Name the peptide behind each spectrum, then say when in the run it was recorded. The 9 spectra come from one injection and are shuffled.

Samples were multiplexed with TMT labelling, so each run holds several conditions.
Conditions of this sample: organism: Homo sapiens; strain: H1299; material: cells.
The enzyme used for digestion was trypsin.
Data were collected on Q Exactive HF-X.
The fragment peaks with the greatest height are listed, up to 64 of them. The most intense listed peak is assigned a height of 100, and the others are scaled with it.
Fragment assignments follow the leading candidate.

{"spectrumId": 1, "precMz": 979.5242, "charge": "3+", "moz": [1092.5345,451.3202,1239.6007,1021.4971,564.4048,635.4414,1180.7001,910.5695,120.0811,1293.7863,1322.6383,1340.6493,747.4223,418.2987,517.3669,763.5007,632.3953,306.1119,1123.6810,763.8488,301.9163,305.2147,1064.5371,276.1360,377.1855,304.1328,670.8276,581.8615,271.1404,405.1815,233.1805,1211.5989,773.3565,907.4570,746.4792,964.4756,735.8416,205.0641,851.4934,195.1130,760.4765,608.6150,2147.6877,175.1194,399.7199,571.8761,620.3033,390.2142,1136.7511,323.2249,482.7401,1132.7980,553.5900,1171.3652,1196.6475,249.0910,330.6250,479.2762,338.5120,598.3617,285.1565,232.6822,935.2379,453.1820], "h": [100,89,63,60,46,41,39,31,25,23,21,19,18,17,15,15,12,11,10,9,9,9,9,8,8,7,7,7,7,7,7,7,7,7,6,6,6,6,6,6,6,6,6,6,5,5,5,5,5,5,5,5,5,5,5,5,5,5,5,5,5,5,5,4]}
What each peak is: y1 +K(tmtpro) 451.3202, y2 +I 564.4048, y3 +A 635.4414, y4 +Q 763.5007, y5 +F 910.5695, y8 +GGV 1123.6810, y9 +G 1180.7001, y10 +I 1293.7863, b1 +(tmtpro)-I 418.2987, b2 +V 517.3669, b3 +D 632.3953, b4 +D 747.4223, b5 +C(cam) 907.4570, b6 +G 964.4756, b7 +G 1021.4971, b8 +A 1092.5345, b9 +F 1239.6007, b10 +T 1340.6493, y4-NH3 746.4792, b10-H2O 1322.6383, a8 1064.5371, a9 1211.5989, int. M(ox)G 205.0641, int. TM(ox) 249.0910, int. GGGV 271.1404, int. FQ 276.1360, int. IGGG 285.1565, int. M(ox)GV 304.1328, int. TM(ox)G 306.1119, int. GAFT 377.1855, int. TM(ox)GV 405.1815, int. FTM(ox)G 453.1820, immonium F 120.0811, tag ion 305.2147
Shortlist:
  (tmtpro)-IVDDC(cam)GGAFTM(ox)GVIGGGVFQAIK(tmtpro) (confidence 99%)
RT: 92.2 min

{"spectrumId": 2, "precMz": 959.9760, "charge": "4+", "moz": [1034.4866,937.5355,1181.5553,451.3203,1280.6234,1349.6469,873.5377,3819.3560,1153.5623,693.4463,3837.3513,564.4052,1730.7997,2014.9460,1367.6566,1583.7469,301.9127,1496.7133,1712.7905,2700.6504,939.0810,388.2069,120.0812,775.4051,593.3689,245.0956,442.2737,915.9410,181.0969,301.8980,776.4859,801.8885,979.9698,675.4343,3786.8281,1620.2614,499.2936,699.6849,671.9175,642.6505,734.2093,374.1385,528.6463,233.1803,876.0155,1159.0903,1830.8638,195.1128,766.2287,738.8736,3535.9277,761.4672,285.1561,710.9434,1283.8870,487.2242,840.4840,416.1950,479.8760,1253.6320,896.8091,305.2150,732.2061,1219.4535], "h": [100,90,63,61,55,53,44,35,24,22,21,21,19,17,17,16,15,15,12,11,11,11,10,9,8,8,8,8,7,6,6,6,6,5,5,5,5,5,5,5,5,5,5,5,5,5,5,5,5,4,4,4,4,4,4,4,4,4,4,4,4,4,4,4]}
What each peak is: y1 +K(tmtpro) 451.3203, y2 +I 564.4052, y3 +E 693.4463, y4 +M(ox) 840.4840, y5 +P 937.5355, b1 +(tmtpro)-H 442.2737, b2 +G 499.2936, b4 +FE 775.4051, b4^2+ 388.2069, b7 +SGD 1034.4866, b8 +F 1181.5553, b9 +V 1280.6234, b10 +S 1367.6566, b13 +FSE 1730.7997, b16 +VQG 2014.9460, y3-H2O 675.4343, y4-CH4SO 776.4859, y5-CH4SO 873.5377, y18-NH3^2+ 1153.5623, b10-H2O 1349.6469, b11-H2O 1496.7133, b12-H2O 1583.7469, b13-H2O 1712.7905, int. PM(ox) 245.0956, int. VQG 285.1561, int. PM(ox)E 374.1385, int. VQGM 416.1950, int. PM(ox)EI 487.2242, immonium F 120.0812, tag ion 305.2150
Shortlist:
  (tmtpro)-HGFESGDFVSFSEVQGMVELNGNQPM(ox)EIK(tmtpro) (confidence 99%)
RT: 87.3 min

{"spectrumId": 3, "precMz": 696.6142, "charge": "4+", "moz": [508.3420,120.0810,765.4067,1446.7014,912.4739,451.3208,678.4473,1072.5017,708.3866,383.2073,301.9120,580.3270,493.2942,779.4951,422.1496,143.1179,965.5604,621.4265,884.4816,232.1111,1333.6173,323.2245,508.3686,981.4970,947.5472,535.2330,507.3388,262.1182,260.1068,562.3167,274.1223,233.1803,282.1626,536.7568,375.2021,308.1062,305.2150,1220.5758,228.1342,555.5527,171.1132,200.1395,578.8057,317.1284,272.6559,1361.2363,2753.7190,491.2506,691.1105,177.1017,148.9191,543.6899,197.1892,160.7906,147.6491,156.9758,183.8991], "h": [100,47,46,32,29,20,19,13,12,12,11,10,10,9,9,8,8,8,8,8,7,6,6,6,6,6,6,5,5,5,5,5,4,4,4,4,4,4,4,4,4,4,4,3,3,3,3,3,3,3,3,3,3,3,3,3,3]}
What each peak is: y1 +K(tmtpro) 451.3208, y2 +G 508.3420, y3 +I 621.4265, y4 +G 678.4473, y5 +T 779.4951, y7 +GE 965.5604, b2 +(tmtpro)-ST 493.2942, b3 +S 580.3270, b4 +Q 708.3866, b5 +G 765.4067, b6 +F 912.4739, b7 +C(cam) 1072.5017, b9 +FN 1333.6173, b10 +I 1446.7014, y7-H2O 947.5472, b3-H2O 562.3167, a6 884.4816, int. GI-CO 143.1179, int. GI 171.1132, int. NI-CO 200.1395, int. NI 228.1342, int. C(cam)V-CO 232.1111, int. C(cam)V 260.1068, int. FN 262.1182, int. LC(cam) 274.1223, int. FC(cam) 308.1062, int. C(cam)VG 317.1284, int. FNI 375.2021, int. C(cam)FN 422.1496, int. C(cam)FNI 535.2330, immonium F 120.0810, tag ion 305.2150
Shortlist:
  (tmtpro)-STSQGFC(cam)FNILC(cam)VGETGIGK(tmtpro) (confidence 99%)
RT: 91.2 min

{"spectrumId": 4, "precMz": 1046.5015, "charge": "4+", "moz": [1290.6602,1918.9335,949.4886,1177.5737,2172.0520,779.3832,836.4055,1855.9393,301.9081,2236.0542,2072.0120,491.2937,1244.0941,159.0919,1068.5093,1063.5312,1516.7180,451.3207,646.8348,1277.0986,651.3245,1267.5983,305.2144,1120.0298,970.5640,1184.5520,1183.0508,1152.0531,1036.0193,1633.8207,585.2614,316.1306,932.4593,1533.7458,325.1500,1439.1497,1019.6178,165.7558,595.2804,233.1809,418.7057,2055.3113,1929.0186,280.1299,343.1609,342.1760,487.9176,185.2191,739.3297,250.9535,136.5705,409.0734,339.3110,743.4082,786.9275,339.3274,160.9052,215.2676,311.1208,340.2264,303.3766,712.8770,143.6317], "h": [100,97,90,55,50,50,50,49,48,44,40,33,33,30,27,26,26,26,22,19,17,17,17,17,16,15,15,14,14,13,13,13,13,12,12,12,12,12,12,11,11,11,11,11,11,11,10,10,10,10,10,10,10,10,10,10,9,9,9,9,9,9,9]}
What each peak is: y1 +K(tmtpro) 451.3207, y5 970.5640, y10^2+ 786.9275, y13 +GEC(cam) 1918.9335, y16 +TSE 2236.0542, y17^2+ +E 1183.0508, b1 +(tmtpro)-W 491.2937, b2 +C(cam) 651.3245, b3 +Q 779.3832, b4 +G 836.4055, b5 +I 949.4886, b6 +N 1063.5312, b7 +N 1177.5737, b8 +L 1290.6602, b10 +QD 1533.7458, y16-CH4SO 2172.0520, b5-NH3 932.4593, b10-NH3 1516.7180, int. WE 316.1306, int. INN 342.1760, int. QDV 343.1609, immonium W 159.0919, tag ion 305.2144
Shortlist:
  (tmtpro)-WC(cam)QGINNLQDVWETSEGEC(cam)NVM(ox)LESRFEK(tmtpro) (confidence 99%)
RT: 87.3 min

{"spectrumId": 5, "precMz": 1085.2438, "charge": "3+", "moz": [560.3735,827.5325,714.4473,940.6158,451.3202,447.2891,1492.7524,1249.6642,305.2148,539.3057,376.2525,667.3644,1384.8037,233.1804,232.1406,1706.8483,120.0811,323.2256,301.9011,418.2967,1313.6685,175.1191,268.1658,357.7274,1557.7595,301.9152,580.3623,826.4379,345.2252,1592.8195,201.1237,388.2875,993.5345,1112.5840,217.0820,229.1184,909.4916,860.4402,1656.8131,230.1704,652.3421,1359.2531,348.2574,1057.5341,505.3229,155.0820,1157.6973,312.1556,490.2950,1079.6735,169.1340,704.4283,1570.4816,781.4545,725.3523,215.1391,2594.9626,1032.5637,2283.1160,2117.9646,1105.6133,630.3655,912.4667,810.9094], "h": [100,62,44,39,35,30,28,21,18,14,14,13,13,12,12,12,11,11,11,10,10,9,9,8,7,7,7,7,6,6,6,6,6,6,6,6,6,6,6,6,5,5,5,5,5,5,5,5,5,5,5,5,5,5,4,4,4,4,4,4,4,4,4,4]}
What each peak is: y1 +R 175.1191, y2 +G 232.1406, y3 +I 345.2252, y5 +GH 539.3057, y6 +Q 667.3644, y8 +EL 909.4916, y12 1313.6685, b1 +(tmtpro)-A 376.2525, b2 +A 447.2891, b3 +L 560.3735, b5 +PG 714.4473, b6 +I 827.5325, b7 +L 940.6158, b11 1384.8037, y10-CH4SO 1105.6133, y12-CH4SO 1249.6642, y14-CH4SO 1492.7524, y16-CH4SO 1706.8483, a1 348.2574, int. PG 155.0820, int. LS 201.1237, int. SE 217.0820, int. LD 229.1184, int. LPG 268.1658, tag ion 305.2148
Shortlist:
  (tmtpro)-AALPGILSELDVDVNEGSLM(ox)ELQGHIGR (confidence 99%)
RT: 95.8 min

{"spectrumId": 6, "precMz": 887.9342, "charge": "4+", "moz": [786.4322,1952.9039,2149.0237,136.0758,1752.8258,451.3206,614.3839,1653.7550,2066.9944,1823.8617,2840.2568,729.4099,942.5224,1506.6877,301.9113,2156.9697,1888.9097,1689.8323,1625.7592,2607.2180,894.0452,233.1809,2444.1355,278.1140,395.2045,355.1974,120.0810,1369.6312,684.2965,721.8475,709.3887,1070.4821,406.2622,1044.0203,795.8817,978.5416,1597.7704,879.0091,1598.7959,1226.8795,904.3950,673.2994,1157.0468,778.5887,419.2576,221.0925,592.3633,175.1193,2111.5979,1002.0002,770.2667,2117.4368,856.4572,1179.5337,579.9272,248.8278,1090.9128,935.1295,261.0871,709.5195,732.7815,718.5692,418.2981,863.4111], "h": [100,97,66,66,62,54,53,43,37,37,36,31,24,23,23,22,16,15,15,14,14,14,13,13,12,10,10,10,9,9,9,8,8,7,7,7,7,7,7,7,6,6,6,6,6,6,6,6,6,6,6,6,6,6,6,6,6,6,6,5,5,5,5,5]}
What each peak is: y1 +K(tmtpro) 451.3206, y2 +Y 614.3839, y3 +D 729.4099, y4 +G 786.4322, y6 +GV 942.5224, b1 +(tmtpro)-T 406.2622, b4 +M(ox)VG 709.3887, b5 +F 856.4572, b10 1369.6312, b11 +H 1506.6877, b12 +F 1653.7550, b13 +V 1752.8258, b14 +A 1823.8617, b15 +E 1952.9039, b19 2444.1355, b20 +Y 2607.2180, b15-CH4SO 1888.9097, b17-H2O 2149.0237, a12 1625.7592, int. YG 221.0925, int. YN 278.1140, immonium F 120.0810, immonium Y 136.0758
Shortlist:
  (tmtpro)-TM(ox)VGFGPEDDHFVAELTYNYGVGDYK(tmtpro) (confidence 99%)
RT: 87.9 min

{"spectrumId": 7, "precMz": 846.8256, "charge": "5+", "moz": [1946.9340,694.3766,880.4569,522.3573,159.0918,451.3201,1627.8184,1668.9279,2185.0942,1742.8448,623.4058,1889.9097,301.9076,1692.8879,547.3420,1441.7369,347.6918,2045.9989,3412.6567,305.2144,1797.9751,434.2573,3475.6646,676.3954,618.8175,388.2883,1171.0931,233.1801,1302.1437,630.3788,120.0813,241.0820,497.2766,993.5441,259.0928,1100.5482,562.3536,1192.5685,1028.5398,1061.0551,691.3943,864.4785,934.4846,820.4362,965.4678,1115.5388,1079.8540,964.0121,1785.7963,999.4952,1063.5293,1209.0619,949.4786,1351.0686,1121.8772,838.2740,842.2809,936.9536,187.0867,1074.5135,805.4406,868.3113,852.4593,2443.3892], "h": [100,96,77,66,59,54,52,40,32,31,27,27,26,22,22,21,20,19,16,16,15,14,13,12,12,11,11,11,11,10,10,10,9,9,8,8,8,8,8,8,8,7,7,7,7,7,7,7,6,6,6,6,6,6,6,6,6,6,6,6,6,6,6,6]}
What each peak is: y1 +K(tmtpro) 451.3201, y2 +A 522.3573, y3 +T 623.4058, y10 1441.7369, y11 +W 1627.8184, y12 +D 1742.8448, y13 +F 1889.9097, y14 +G 1946.9340, y15 +V 2045.9989, y22^3+ 1079.8540, b1 +(tmtpro)-E 434.2573, b2 +L 547.3420, b3 +M(ox) 694.3766, b4 +W 880.4569, b5 +L 993.5441, b8 +NEK(tmtpro) 1668.9279, b9 +E 1797.9751, b10^2+ +E 964.0121, b11^2+ +E 1028.5398, b12 +E 2185.0942, b14^2+ +VG 1171.0931, b16^2+ +FD 1302.1437, y13-NH3^2+ 936.9536, y14-NH3^2+ 965.4678, b3-CH4SO 630.3788, b23-CH4SO 3412.6567, a4 852.4593, int. EE-H2O 241.0820, int. EE 259.0928, int. EK(tmtpro) 562.3536, int. NEK(tmtpro) 676.3954, int. EK(tmtpro)E 691.3943, int. NEK(tmtpro)E 805.4406, int. EK(tmtpro)EE 820.4362, immonium F 120.0813, immonium W 159.0918, tag ion 305.2144
Shortlist:
  (tmtpro)-ELM(ox)WLNEK(tmtpro)EEEEVGFDWSDRNTNMTAK(tmtpro) (confidence 99%)
RT: 84.6 min

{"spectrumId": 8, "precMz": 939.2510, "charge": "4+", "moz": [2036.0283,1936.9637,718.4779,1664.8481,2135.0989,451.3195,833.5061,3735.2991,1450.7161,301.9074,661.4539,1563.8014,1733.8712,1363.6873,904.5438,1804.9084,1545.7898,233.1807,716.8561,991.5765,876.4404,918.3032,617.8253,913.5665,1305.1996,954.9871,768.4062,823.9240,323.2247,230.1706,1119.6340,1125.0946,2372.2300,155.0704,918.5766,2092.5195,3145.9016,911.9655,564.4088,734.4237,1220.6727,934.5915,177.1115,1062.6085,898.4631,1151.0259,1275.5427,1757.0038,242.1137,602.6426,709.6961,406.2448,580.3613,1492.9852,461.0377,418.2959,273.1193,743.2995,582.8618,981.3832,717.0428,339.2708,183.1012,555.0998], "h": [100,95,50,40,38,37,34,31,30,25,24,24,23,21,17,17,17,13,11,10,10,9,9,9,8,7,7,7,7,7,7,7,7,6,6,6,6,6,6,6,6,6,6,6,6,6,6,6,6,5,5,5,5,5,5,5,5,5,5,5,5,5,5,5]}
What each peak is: y1 +K(tmtpro) 451.3195, y2 +L 564.4088, y3 +P 661.4539, y4 +G 718.4779, y5 +D 833.5061, y6 +A 904.5438, y7 +S 991.5765, y8 +A 1062.6085, y9 +G 1119.6340, y10 +T 1220.6727, b8^2+ 617.8253, b9 +E 1363.6873, b10 +S 1450.7161, b11 +L 1563.8014, b12 +T 1664.8481, b13^2+ +S 876.4404, b14^2+ +A 911.9655, b15 +N 1936.9637, b16 +V 2036.0283, b17 +V 2135.0989, b10-H2O^2+ 716.8561, b11-H2O 1545.7898, b12-H2O^2+ 823.9240, b13-H2O 1733.8712, b14-H2O 1804.9084, int. SAN 273.1193
Shortlist:
  (tmtpro)-EREEAAMLESLTSANVVLATNTGASADGPLK(tmtpro) (confidence 99%)
RT: 89.2 min

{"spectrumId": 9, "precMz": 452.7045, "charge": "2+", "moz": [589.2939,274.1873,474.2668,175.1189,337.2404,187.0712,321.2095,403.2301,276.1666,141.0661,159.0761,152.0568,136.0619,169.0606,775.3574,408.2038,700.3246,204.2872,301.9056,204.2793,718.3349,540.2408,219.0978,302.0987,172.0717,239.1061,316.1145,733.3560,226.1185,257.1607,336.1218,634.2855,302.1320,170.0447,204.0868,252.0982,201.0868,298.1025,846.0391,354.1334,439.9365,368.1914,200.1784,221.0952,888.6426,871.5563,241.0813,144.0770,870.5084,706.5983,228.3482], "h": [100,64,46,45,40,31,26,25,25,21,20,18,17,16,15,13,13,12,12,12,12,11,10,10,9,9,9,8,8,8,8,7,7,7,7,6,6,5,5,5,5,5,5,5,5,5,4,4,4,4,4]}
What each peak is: y1 +R 175.1189, y2 +V 274.1873, y3 +E 403.2301, y4 +A 474.2668, y5 +D 589.2939, y6 +E 718.3349, y7 +G 775.3574, b2 +(ac)-SG 187.0712, b3 +E 316.1145, y2-NH3 257.1607, y6-H2O 700.3246, b2-H2O 169.0606, b3-H2O 298.1025, a2 159.0761, int. AE 201.0868, int. GED 302.0987
Shortlist:
  (ac)-SGEDAEVR (confidence 99%)
RT: 14.4 min